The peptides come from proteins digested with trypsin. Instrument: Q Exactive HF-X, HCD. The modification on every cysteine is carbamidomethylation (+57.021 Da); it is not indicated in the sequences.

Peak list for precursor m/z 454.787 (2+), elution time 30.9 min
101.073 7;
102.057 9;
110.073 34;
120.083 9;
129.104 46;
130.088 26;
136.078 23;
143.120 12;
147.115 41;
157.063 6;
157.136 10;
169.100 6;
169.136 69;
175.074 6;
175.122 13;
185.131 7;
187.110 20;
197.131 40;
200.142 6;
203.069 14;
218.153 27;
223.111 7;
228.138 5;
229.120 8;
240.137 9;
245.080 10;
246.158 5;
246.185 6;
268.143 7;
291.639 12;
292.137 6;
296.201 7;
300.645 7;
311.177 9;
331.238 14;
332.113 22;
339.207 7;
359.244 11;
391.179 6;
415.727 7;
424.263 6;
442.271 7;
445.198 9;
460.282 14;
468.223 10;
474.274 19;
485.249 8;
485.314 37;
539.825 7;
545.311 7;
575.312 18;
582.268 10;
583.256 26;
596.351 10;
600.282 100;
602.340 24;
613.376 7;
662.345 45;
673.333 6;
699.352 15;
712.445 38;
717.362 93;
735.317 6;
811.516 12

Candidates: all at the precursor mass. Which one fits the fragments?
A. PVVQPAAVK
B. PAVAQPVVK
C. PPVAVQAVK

Candidate A: PVVQPAAVK. For the b and y ions, the match counts are 9 for A, 5 for B and 3 for C.

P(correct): 0.99
What each peak is: 169.136 -> a(2), 129.104 -> y(1)-H2O, 147.115 -> y(1), 197.131 -> b(2), 712.445 -> y(7), 485.314 -> y(5), 130.088 -> y(1)-NH3, 811.516 -> y(8), 596.351 -> y(6)-NH3, 240.137 -> internal PAA, 296.201 -> b(3), 339.207 -> internal PAAV, 613.376 -> y(6), 101.073 -> Q immonium, 424.263 -> b(4), 246.185 -> y(2)